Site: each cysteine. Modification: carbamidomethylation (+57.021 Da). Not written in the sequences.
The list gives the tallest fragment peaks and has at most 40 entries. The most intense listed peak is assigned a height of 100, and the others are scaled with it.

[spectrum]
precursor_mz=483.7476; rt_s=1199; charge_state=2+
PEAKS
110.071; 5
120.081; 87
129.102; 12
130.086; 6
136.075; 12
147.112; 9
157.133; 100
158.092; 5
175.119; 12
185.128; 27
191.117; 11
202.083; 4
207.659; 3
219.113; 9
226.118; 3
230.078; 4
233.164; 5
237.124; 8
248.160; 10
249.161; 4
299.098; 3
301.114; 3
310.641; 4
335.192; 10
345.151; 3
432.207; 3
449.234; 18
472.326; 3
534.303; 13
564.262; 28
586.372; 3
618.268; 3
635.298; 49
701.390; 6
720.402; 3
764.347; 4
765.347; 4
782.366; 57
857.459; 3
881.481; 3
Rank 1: ALFADNSTK (confident)
Calculated monoisotopic mass: 965.4818 Da | Mass error: -1.2 ppm | Backbone bonds with an ion: 7 of 8
Annotation: imm. F (120.081); y1-H2O (129.102); y1-NH3 (130.086); y1 (147.112); a2 (157.133); b2 (185.128); FA-CO internal (191.117); NS internal (202.083); FA internal (219.113); DN internal (230.078); y2 (248.160); ADN internal (301.114); y3 (335.192); y4-NH3 (432.207); y4 (449.234); y5 (564.262); y6-NH3 (618.268); y6 (635.298); y7-NH3 (765.347); y7 (782.366)

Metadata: Digestion was done with trypsin. Instrument: Q Exactive (fragmentation by HCD).